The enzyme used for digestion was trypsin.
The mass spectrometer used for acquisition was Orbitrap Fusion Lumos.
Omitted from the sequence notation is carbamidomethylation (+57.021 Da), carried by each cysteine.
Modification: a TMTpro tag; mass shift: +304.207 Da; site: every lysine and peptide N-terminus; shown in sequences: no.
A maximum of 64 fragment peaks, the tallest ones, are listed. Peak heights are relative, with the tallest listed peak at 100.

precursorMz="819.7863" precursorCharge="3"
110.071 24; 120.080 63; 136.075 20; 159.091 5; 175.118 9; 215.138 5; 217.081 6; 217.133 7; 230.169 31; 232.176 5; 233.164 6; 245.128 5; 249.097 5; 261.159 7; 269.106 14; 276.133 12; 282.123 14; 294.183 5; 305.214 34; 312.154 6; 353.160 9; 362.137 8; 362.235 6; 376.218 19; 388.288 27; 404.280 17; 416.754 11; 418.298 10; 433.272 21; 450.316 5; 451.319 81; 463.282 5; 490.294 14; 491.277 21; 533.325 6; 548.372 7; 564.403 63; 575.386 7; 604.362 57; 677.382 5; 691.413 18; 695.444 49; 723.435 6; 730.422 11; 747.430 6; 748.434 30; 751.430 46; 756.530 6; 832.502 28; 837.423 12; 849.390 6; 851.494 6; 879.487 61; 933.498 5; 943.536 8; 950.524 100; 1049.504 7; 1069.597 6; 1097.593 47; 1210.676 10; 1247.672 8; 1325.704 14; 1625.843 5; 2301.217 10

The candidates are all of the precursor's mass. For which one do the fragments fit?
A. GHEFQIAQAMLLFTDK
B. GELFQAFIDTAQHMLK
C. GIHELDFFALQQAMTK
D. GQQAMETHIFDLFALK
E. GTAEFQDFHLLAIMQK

Selected: B, GELFQAFIDTAQHMLK.

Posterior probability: 0.99
Matched peaks: 451.32 -> y1, 564.40 -> y2, 695.44 -> y3, 832.50 -> y4, 416.75 -> y4++, 1247.67 -> y8, 362.24 -> b1, 491.28 -> b2, 604.36 -> b3, 751.43 -> b4, 879.49 -> b5, 950.52 -> b6, 1097.59 -> b7, 1210.68 -> b8, 1325.70 -> b9, 1625.84 -> b12, 943.54 -> y5-NH3, 933.50 -> b6-NH3, 463.28 -> a2, 723.44 -> a4, 851.49 -> a5, 1069.60 -> a7, 217.08 -> internal DT, 233.16 -> internal LF-CO, 261.16 -> internal LF, 269.11 -> internal HM, 276.13 -> internal FQ, 110.07 -> immonium H, 120.08 -> immonium F, 305.21 -> cleaved tag